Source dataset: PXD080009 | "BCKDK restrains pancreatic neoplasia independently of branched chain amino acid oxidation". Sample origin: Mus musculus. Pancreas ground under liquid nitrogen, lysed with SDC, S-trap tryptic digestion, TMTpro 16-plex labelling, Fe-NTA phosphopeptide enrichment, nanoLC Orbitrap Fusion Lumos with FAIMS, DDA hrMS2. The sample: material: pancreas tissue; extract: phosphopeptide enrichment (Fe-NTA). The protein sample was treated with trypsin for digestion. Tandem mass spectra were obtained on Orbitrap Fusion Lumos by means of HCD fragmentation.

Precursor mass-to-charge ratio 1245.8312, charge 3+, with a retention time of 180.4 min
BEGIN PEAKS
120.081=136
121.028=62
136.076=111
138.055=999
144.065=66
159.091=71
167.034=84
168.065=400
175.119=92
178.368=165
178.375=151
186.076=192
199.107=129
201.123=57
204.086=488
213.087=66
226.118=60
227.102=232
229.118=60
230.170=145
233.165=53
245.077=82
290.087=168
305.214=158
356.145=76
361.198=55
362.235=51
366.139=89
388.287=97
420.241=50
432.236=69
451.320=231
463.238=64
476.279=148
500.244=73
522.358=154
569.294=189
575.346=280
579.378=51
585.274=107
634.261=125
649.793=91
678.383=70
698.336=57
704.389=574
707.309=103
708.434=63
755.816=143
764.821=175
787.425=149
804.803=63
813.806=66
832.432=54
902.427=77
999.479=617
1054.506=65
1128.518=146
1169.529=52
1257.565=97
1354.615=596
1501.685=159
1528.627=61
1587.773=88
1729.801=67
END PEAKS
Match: (+304.21)-GNVET(+79.97)S(+79.97)S(+79.97)EDEDDLADLFPEEPGFEHAWR
Probability correct: 95%
Mods: a TMTpro tag on the N-terminus, phosphorylation on T5, phosphorylation on S6 and phosphorylation on S7; Share of listed intensity explained: 40%; Bond coverage: 16 of 27; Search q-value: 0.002; Source protein: ESF1 homolog (Esf1, Q3V1V3); Protein's organism: Mus musculus; Precursor neutral mass: 3734.472 Da
Annotated peaks:
immonium F 120.081
immonium W 159.091
y1 175.119
intact tag 305.214
internal PEE 356.145
y2 361.198
b1 362.235
y3 432.236
b2 476.279
y8²⁺ 500.244
y4 569.294
b3 575.346
y5 698.336
b4 704.389
b5-H3PO4 787.425
y7 902.427
y8 999.479
y9 1128.518
y10 1257.565
y11 1354.615
y12 1501.685
y14 1729.801